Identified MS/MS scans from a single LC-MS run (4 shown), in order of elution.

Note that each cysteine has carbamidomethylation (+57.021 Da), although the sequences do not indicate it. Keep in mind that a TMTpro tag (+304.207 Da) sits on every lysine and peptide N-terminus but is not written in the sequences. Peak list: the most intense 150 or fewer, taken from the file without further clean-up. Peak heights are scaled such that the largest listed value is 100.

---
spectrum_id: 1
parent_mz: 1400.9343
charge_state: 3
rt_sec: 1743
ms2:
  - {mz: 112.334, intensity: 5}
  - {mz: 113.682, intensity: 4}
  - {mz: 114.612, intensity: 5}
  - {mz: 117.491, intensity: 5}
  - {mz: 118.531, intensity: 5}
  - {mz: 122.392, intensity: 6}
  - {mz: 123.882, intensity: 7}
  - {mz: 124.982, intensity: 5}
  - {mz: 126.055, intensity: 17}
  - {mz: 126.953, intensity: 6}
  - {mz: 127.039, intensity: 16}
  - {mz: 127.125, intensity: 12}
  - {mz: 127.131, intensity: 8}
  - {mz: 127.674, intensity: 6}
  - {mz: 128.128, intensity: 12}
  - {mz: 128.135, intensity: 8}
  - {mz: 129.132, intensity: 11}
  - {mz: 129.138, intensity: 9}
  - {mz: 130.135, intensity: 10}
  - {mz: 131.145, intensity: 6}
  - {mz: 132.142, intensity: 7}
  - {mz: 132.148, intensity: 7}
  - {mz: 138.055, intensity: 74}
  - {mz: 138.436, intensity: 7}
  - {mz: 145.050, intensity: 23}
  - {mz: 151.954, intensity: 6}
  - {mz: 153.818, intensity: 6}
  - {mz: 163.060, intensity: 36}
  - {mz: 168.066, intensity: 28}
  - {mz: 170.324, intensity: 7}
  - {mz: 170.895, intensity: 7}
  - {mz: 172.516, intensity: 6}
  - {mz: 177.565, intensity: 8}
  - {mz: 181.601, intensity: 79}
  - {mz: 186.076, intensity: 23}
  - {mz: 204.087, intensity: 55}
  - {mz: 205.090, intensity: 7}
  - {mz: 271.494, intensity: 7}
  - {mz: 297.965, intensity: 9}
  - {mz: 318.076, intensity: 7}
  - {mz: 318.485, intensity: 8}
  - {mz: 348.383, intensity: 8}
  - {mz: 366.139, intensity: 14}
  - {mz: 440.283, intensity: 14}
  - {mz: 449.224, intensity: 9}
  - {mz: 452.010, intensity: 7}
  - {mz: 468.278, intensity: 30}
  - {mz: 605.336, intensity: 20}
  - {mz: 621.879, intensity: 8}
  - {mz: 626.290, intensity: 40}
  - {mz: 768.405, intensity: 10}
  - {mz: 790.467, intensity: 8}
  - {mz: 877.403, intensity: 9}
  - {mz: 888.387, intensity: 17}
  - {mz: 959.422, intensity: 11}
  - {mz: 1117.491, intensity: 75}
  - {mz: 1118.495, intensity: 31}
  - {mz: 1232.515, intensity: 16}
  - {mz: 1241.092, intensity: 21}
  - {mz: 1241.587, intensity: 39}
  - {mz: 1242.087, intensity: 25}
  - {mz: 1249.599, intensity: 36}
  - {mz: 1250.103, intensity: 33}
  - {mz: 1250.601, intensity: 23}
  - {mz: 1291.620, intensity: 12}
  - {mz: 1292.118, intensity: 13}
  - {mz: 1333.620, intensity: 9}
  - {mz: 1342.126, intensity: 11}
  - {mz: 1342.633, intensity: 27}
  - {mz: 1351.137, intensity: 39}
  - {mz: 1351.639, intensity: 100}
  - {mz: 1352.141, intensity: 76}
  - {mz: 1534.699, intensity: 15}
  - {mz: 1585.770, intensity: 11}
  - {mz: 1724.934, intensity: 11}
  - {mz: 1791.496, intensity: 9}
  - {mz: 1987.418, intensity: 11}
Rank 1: YHYN[Glycan:HexNAc2Hex8]GTLLDGTAFDNSYSR
ID confidence: 90%
Modifications: an N-glycan of composition HexNAc2Hex8 on N4
Error: +3.9 ppm
Neutral mass: 4199.781 Da
Residues the ladder does not order: N4-L8, G10-T11, F13-D14, N15-R19
Interpreted peaks: 127.125 = reporter ion; 127.131 = reporter ion; 128.128 = reporter ion; 128.135 = reporter ion; 129.132 = reporter ion; 129.138 = reporter ion; 130.135 = reporter ion; 131.145 = reporter ion; 132.142 = reporter ion; 132.148 = reporter ion; 138.055 = ox HexNAc fragment; 168.066 = ox HexNAc-2H2O; 186.076 = ox HexNAc-H2O; 204.087 = ox HexNAc; 205.090 = ox HexNAc+i; 366.139 = ox HexHexNAc; 440.283 = a1; 468.278 = b1; 605.336 = b2; 626.290 = y5; 768.405 = b3; 888.387 = y7; 959.422 = y8; 1117.491 = y10; 1118.495 = y10+i; 1232.515 = y11; 1249.599 = Y0^2; 1250.103 = Y0^2+i; 1250.601 = Y0^2+2i; 1351.137 = Y1^2; 1351.639 = Y1^2+i; 1352.141 = Y1^2+2i

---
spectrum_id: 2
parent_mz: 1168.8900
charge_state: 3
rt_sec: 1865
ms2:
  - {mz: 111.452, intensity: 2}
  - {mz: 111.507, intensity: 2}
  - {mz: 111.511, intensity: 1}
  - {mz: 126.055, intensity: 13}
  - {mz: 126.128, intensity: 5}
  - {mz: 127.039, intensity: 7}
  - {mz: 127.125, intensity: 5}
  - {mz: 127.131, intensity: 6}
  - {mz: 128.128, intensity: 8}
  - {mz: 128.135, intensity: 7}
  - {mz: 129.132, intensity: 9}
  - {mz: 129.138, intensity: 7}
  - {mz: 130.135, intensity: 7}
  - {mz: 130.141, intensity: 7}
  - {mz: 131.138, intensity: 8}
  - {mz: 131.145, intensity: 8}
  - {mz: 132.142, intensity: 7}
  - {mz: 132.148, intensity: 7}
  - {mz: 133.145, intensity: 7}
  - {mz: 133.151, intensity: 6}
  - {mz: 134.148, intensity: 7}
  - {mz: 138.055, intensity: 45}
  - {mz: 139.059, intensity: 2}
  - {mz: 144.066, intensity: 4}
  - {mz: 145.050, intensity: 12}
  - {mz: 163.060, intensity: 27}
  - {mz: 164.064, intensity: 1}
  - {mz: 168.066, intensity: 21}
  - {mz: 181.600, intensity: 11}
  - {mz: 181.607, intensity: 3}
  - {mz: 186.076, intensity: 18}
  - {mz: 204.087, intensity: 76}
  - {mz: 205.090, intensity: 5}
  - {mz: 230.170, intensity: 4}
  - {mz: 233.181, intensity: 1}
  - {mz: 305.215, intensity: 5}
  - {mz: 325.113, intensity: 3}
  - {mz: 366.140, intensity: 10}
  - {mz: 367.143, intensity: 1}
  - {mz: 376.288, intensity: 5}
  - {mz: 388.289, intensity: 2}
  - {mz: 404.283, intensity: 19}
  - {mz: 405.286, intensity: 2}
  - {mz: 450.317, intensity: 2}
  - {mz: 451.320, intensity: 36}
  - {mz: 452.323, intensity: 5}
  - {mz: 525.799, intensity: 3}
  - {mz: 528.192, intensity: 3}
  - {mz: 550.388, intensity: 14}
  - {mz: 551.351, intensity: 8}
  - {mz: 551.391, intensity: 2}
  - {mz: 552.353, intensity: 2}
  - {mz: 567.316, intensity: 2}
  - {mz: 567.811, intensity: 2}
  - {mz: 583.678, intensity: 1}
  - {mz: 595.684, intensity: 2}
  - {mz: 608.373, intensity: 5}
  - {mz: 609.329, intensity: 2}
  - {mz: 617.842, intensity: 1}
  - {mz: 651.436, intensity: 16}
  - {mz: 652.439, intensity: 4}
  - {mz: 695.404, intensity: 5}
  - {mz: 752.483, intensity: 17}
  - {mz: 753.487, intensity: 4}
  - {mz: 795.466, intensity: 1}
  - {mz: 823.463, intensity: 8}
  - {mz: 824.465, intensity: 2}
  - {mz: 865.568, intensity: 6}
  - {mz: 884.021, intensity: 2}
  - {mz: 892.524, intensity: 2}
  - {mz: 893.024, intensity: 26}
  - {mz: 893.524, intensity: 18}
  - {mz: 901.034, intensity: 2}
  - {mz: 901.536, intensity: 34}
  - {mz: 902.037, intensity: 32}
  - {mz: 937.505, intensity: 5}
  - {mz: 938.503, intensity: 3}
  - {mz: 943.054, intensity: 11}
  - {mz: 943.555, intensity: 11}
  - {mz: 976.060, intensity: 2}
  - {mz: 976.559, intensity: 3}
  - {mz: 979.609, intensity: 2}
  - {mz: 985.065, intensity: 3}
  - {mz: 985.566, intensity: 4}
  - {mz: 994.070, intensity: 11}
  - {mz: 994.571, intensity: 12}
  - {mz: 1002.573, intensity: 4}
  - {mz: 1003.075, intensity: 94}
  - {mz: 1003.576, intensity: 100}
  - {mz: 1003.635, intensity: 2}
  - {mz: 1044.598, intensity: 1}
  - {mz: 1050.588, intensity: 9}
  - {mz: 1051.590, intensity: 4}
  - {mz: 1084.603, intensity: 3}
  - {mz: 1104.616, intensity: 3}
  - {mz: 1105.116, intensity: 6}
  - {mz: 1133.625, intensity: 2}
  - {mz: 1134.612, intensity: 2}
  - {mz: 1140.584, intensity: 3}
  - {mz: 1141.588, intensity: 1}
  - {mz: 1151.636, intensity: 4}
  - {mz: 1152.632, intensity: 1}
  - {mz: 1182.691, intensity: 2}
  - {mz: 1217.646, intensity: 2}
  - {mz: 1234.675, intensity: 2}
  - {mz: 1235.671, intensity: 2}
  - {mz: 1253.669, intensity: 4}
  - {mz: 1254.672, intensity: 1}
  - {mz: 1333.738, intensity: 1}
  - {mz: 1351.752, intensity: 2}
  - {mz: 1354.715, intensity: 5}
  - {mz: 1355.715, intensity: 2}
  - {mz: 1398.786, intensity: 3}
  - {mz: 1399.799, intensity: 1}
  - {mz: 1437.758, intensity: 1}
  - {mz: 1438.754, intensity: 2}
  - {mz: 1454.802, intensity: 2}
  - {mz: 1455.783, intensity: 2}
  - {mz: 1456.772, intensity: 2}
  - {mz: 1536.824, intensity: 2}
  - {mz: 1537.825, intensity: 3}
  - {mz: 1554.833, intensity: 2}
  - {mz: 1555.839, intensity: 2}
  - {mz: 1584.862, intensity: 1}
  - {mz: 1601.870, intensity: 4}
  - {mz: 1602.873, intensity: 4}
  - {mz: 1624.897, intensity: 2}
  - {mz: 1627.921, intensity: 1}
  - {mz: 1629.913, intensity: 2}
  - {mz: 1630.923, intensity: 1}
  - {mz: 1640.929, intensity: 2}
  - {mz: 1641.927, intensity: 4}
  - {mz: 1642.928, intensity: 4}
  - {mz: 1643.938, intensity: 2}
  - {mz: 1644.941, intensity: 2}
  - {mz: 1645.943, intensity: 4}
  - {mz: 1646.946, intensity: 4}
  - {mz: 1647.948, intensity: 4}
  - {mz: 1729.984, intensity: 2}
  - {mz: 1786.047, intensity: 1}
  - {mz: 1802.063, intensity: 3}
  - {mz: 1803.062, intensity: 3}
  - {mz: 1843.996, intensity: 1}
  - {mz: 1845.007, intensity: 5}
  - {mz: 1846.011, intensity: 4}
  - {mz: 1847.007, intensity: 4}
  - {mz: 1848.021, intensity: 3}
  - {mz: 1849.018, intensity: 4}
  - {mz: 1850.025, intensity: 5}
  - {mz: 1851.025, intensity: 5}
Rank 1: VFGSQN[Glycan:HexNAc2Hex8]LTTVK
ID confidence: 90%
Modifications: an N-glycan of composition HexNAc2Hex8 on N6
Error: +2.1 ppm
Neutral mass: 3503.648 Da
Residues the ladder does not order: none
Interpreted peaks: 126.128 = reporter ion; 127.125 = reporter ion; 127.131 = reporter ion; 128.128 = reporter ion; 128.135 = reporter ion; 129.132 = reporter ion; 129.138 = reporter ion; 130.135 = reporter ion; 130.141 = reporter ion; 131.138 = reporter ion; 131.145 = reporter ion; 132.142 = reporter ion; 132.148 = reporter ion; 133.145 = reporter ion; 133.151 = reporter ion; 134.148 = reporter ion; 138.055 = ox HexNAc fragment; 139.059 = ox HexNAc fragment+i; 144.066 = ox HexNAc fragment; 168.066 = ox HexNAc-2H2O; 186.076 = ox HexNAc-H2O; 204.087 = ox HexNAc; 205.090 = ox HexNAc+i; 305.215 = intact tag; 366.140 = ox HexHexNAc; 367.143 = ox HexHexNAc+i; 376.288 = a1; 404.283 = b1; 405.286 = b1+i; 451.320 = y1; 452.323 = y1+i; 528.192 = ox Hex2HexNAc; 550.388 = y2; 551.351 = b2; 551.391 = y2+i; 552.353 = b2+i; 608.373 = b3; 651.436 = y3; 652.439 = y3+i; 695.404 = b4; 752.483 = y4; 753.487 = y4+i; 795.466 = a5; 823.463 = b5; 824.465 = b5+i; 865.568 = y5; 901.536 = Y0^2; 902.037 = Y0^2+i; 937.505 = b6; 938.503 = b6+i; 979.609 = y6; 1003.075 = Y1^2; 1003.576 = Y1^2+i; 1050.588 = b7; 1051.590 = b7+i; 1104.616 = Y2^2; 1105.116 = Y2^2+i; 1133.625 = b8-H2O; 1134.612 = b8-NH3; 1151.636 = b8; 1152.632 = b8+i; 1234.675 = b9-H2O; 1235.671 = b9-H2O+i; 1333.738 = b10-H2O; 1351.752 = b10; 1398.786 = y10; 1399.799 = y10+i; 1802.063 = Y0; 1803.062 = Y0+i

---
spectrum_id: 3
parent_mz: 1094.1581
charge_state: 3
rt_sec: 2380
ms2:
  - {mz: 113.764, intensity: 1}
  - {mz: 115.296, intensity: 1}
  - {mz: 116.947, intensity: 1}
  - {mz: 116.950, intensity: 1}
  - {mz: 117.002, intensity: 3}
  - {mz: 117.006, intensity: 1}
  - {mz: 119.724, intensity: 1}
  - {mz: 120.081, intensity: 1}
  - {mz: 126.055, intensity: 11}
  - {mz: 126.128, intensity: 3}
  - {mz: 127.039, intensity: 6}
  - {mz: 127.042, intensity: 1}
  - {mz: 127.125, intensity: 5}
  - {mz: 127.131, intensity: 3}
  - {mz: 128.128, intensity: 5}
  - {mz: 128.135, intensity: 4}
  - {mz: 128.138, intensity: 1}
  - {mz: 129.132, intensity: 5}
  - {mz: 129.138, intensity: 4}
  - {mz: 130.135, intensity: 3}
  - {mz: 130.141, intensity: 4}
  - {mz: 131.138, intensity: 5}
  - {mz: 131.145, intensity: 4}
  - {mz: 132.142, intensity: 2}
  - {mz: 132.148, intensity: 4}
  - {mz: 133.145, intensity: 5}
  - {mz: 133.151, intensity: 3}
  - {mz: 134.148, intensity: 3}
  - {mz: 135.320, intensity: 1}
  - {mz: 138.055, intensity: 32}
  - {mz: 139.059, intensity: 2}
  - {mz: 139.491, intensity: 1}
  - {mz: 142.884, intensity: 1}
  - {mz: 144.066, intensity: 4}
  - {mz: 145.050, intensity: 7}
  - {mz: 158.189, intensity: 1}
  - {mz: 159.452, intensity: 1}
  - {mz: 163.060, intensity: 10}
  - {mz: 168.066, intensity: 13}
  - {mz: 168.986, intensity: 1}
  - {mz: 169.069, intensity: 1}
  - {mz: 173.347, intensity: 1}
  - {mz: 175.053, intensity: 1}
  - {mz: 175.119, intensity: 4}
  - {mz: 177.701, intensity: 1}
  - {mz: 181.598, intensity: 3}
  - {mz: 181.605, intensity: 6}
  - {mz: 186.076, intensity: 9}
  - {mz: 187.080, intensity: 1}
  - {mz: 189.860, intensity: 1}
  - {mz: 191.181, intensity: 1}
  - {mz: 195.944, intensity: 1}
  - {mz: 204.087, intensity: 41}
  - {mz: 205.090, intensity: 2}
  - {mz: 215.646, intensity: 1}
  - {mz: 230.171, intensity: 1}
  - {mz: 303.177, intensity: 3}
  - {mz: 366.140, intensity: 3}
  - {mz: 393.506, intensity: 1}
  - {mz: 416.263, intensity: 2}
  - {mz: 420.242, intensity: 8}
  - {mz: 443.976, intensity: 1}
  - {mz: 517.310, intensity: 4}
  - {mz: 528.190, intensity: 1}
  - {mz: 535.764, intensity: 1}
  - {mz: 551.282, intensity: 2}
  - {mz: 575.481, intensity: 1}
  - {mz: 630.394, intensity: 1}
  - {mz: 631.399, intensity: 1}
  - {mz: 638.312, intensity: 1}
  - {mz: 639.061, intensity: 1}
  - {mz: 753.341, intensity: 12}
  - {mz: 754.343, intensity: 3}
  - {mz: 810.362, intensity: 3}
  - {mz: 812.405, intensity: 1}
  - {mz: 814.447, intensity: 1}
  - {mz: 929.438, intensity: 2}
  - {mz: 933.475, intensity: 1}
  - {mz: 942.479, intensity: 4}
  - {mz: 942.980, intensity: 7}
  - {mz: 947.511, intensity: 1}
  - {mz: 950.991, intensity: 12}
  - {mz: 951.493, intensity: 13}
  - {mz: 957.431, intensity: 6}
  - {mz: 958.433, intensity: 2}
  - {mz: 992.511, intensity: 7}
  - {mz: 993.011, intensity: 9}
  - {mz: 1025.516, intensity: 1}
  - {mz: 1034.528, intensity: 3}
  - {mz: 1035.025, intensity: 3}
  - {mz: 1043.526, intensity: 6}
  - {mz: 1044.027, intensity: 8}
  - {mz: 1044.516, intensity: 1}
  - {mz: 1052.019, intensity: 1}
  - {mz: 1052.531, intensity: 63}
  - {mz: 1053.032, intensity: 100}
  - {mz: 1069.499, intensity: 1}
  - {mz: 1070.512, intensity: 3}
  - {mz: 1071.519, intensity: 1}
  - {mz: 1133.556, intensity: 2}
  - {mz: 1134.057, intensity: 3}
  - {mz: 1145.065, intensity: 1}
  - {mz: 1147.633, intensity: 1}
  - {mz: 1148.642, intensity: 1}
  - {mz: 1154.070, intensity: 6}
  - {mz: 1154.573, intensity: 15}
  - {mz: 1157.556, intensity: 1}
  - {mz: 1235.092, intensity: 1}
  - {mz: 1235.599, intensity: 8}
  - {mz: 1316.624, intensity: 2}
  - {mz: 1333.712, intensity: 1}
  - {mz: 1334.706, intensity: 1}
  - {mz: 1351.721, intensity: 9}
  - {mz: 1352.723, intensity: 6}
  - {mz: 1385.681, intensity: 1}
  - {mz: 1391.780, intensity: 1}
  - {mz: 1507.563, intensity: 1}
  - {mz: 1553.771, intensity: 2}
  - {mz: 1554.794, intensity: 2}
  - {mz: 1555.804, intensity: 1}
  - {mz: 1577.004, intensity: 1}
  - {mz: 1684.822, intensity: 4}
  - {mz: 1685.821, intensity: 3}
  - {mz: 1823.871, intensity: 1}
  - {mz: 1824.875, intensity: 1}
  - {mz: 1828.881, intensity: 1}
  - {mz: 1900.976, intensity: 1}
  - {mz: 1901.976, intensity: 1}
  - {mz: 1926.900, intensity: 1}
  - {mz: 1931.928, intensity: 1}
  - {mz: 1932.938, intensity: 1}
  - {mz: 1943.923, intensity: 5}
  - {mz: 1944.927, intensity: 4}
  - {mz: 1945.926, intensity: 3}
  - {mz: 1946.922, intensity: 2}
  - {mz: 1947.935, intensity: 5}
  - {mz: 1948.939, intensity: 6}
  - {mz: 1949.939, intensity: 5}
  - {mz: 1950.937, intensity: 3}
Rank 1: DMSDGFISN[Glycan:HexNAc2Hex6]LTIQR isolated at M+1
ID confidence: 90%
Modifications: an N-glycan of composition HexNAc2Hex6 on N9
Neutral mass: 3279.452 Da (M+1 peak)
Residues the ladder does not order: S8-N9
Interpreted peaks: 120.081 = imm(F); 126.128 = reporter ion; 127.125 = reporter ion; 127.131 = reporter ion; 128.128 = reporter ion; 128.135 = reporter ion; 128.138 = reporter ion; 129.132 = reporter ion; 129.138 = reporter ion; 130.135 = reporter ion; 130.141 = reporter ion; 131.138 = reporter ion; 131.145 = reporter ion; 132.142 = reporter ion; 132.148 = reporter ion; 133.145 = reporter ion; 133.151 = reporter ion; 134.148 = reporter ion; 138.055 = ox HexNAc fragment; 139.059 = ox HexNAc fragment+i; 144.066 = ox HexNAc fragment; 168.066 = ox HexNAc-2H2O; 169.069 = ox HexNAc-2H2O+i; 175.119 = y1; 186.076 = ox HexNAc-H2O; 187.080 = ox HexNAc-H2O+i; 204.087 = ox HexNAc; 205.090 = ox HexNAc+i; 303.177 = y2; 366.140 = ox HexHexNAc; 416.263 = y3; 420.242 = b1; 517.310 = y4; 528.190 = ox Hex2HexNAc; 551.282 = b2; 630.394 = y5; 631.399 = y5+i; 638.312 = b3; 753.341 = b4; 754.343 = b4+i; 810.362 = b5; 814.447 = y7-NH3; 929.438 = a6; 950.991 = Y0^2; 951.493 = Y0^2+i; 957.431 = b6; 958.433 = b6+i; 1052.531 = Y1^2; 1053.032 = Y1^2+i; 1070.512 = b7; 1071.519 = b7+i; 1148.642 = y10; 1154.070 = Y2^2; 1154.573 = Y2^2+i; 1235.092 = Y3^2; 1235.599 = Y3^2+i

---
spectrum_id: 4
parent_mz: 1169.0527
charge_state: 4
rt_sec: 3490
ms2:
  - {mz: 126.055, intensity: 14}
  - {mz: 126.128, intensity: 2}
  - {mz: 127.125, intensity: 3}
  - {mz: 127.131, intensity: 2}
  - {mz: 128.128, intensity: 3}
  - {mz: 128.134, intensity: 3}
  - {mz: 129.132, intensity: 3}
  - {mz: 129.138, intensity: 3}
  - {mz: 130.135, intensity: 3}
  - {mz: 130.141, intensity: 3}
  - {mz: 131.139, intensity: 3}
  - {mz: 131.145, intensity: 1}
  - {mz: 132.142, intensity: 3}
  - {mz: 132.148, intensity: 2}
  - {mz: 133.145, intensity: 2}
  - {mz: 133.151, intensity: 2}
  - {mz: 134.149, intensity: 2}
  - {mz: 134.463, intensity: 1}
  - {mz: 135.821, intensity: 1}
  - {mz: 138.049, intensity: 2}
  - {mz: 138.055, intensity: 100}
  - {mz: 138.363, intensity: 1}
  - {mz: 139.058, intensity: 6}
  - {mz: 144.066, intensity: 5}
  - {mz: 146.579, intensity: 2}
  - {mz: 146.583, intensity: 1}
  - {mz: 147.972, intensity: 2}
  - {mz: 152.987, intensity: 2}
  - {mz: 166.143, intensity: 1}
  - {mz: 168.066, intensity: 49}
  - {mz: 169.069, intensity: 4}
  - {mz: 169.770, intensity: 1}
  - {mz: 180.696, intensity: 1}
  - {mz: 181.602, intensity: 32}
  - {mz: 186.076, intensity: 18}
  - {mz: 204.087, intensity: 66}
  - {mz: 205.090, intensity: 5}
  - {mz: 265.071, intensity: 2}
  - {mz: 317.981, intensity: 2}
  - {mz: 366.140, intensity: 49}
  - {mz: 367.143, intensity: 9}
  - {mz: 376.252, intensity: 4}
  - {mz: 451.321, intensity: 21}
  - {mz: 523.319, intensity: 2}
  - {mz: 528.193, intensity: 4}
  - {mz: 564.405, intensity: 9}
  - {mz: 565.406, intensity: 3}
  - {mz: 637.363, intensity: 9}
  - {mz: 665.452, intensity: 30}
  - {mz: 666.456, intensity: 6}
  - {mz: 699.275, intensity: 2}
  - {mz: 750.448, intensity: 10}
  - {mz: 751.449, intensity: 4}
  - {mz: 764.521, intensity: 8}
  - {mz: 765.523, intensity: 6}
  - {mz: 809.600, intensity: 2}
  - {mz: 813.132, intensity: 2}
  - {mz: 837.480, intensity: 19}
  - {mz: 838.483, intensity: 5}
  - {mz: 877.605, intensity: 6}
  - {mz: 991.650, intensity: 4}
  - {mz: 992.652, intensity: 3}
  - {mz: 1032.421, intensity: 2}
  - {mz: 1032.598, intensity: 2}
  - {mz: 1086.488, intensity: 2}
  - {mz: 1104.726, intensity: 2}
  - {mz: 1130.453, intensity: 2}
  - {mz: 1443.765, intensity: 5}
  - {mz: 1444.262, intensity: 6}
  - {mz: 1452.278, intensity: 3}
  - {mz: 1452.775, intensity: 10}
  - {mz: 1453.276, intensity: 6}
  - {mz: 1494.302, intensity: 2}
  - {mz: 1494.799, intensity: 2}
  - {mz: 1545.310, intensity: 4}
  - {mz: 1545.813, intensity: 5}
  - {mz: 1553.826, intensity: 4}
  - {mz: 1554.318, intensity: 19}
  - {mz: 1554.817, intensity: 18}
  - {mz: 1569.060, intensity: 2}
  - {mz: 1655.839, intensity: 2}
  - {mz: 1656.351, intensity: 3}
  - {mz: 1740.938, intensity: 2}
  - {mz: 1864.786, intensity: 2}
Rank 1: AFNISPNDTSSGSCGINLVTLK with an N-glycan of about 1769 Da, composition not settled, taking the precursor as the M+1 isotope peak
ID confidence: 90%
Neutral mass: 4672.182 Da
Interpreted peaks: 126.128 = reporter ion; 127.125 = reporter ion; 127.131 = reporter ion; 128.128 = reporter ion; 128.134 = reporter ion; 129.132 = reporter ion; 129.138 = reporter ion; 130.135 = reporter ion; 130.141 = reporter ion; 131.139 = reporter ion; 131.145 = reporter ion; 132.142 = reporter ion; 132.148 = reporter ion; 133.145 = reporter ion; 133.151 = reporter ion; 134.149 = reporter ion; 138.055 = ox HexNAc fragment; 139.058 = ox HexNAc fragment+i; 144.066 = ox HexNAc fragment; 168.066 = ox HexNAc-2H2O; 169.069 = ox HexNAc-2H2O+i; 186.076 = ox HexNAc-H2O; 204.087 = ox HexNAc; 205.090 = ox HexNAc+i; 366.140 = ox HexHexNAc; 367.143 = ox HexHexNAc+i; 376.252 = b1; 451.321 = y1; 523.319 = b2; 528.193 = ox Hex2HexNAc; 564.405 = y2; 565.406 = y2+i; 637.363 = b3; 665.452 = y3; 666.456 = y3+i; 750.448 = b4; 751.449 = b4+i; 764.521 = y4; 765.523 = y4+i; 837.480 = b5; 838.483 = b5+i; 877.605 = y5; 991.650 = y6; 992.652 = y6+i; 1104.726 = y7; 1452.278 = Y0^2; 1452.775 = Y0^2+i; 1453.276 = Y0^2+2i; 1553.826 = Y1^2; 1740.938 = y14

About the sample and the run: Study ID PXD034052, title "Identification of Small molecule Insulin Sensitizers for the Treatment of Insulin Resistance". Sample from Mus musculus. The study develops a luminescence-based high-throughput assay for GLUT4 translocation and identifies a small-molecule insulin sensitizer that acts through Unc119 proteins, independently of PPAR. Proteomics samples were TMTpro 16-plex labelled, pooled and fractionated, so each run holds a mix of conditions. Sample conditions: multiplex: pooled TMTpro-16plex channels of mixed experimental conditions. Protein digestion was performed with trypsin. Spectra were acquired by HCD fragmentation; the instrument was Orbitrap Eclipse.